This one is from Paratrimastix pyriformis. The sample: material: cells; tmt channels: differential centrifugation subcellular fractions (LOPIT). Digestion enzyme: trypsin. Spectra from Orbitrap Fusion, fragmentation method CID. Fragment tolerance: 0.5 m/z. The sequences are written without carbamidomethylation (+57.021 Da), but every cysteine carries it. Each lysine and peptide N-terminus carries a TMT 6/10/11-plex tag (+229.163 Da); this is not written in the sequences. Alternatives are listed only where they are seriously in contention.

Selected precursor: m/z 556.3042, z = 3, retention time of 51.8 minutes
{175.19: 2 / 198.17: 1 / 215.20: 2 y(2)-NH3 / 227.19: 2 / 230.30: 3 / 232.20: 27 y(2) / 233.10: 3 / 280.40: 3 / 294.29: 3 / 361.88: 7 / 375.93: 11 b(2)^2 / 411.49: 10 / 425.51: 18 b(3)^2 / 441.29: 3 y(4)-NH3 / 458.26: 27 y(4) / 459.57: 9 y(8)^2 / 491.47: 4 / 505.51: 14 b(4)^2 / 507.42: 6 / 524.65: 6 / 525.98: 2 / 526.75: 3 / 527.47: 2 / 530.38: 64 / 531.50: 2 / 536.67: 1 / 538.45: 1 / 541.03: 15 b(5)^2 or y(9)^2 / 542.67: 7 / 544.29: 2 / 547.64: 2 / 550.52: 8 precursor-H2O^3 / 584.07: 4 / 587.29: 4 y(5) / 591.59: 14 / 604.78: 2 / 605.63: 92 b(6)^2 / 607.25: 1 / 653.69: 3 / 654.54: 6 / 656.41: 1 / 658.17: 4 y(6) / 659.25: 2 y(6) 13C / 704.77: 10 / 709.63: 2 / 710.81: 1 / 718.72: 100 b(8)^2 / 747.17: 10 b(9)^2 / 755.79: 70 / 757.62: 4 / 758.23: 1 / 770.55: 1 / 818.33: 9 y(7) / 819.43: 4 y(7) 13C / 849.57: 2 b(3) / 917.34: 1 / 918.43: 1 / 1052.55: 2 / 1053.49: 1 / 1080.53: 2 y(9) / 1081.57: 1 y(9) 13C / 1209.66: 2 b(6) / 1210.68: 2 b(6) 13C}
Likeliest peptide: KYVCAEPEGR - 0.99
Modified residues: only the fixed ones | Molecular formula: C67[13C]8H121N17[15N]2O21S | Mass error: -0.4 ppm | Cleavages seen: 8 of 9 | Source protein: Fascin-like domain-containing protein (PAPYR_8497, A0ABQ8UF56) | Species: Paratrimastix pyriformis | Measured neutral mass: 1665.891 Da | Order not shown by the fragments: P7-E8